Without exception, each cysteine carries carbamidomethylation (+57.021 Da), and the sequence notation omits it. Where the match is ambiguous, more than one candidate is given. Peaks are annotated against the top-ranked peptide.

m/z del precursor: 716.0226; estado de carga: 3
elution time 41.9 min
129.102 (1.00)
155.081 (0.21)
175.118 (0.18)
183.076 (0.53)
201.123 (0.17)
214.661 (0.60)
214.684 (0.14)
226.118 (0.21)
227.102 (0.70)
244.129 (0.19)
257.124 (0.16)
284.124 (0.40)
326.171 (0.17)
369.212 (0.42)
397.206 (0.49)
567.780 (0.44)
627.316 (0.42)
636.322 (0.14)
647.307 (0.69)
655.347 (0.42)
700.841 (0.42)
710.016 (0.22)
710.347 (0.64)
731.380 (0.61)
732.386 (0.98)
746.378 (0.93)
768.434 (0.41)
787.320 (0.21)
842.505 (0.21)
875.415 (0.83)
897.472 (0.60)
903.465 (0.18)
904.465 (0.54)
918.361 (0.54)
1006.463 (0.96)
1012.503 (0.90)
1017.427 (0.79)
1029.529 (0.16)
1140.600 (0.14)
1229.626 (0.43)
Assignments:
175.118 → y1
647.307 → y5
746.378 → y6
875.415 → y7
1006.463 → y8
567.780 → y9++
655.347 → b5
768.434 → b6
897.472 → b7
1012.503 → b8
1140.600 → b9
636.322 → b10++
700.841 → b11++
627.316 → b10-H2O++
710.016 → p-H2O+++
710.347 → p-NH3+++
244.129 → internal DK
257.124 → internal QQ
Leading candidate: RLQQELEDKMEVEQQSR
Estimated confidence: almost certain, 99%
PTMs: none; Formula: C87H148N28O33S; Monoisotopic mass: 2145.0484 Da; Precursor mass error: -1.1 ppm; Intensity explained: 47%; Cleavages seen: 9 of 16; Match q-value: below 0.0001; Measured neutral mass: 2145.046 Da; Stretches of unproven order: R1-E5, E13-S16

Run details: The analysed material came from Mus musculus. The sample: material: brain lysate; extract: RNA pulldown eluate (biotin elution). Digestion enzyme: trypsin. The instrument used was Q Exactive HF.